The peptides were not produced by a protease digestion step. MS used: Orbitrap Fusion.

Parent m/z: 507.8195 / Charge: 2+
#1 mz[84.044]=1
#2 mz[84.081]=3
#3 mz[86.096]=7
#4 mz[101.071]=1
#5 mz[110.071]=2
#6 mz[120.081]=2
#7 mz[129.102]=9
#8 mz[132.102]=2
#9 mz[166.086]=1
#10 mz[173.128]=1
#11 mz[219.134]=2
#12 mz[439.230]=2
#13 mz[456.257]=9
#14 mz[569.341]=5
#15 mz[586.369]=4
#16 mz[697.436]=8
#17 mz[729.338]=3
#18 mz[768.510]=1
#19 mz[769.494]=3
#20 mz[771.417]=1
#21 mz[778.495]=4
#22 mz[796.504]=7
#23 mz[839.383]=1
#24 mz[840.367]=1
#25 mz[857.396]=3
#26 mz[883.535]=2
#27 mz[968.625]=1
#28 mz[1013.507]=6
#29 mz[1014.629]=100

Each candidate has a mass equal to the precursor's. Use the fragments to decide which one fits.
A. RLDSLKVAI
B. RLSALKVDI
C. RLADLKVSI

Best fit: C
Number of matched b and y ions: 2 for A, 3 for B and 7 for C.

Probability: 0.99
Identified fragments:
132.102 y(1)
219.134 y(2)
456.257 b(4)
569.341 b(5)
697.436 b(6)
796.504 b(7)
883.535 b(8)
439.230 b(4)-NH3
778.495 b(7)-H2O
768.510 a(7)
1014.629 precursor
84.081 imm K-NH3
86.096 imm L/I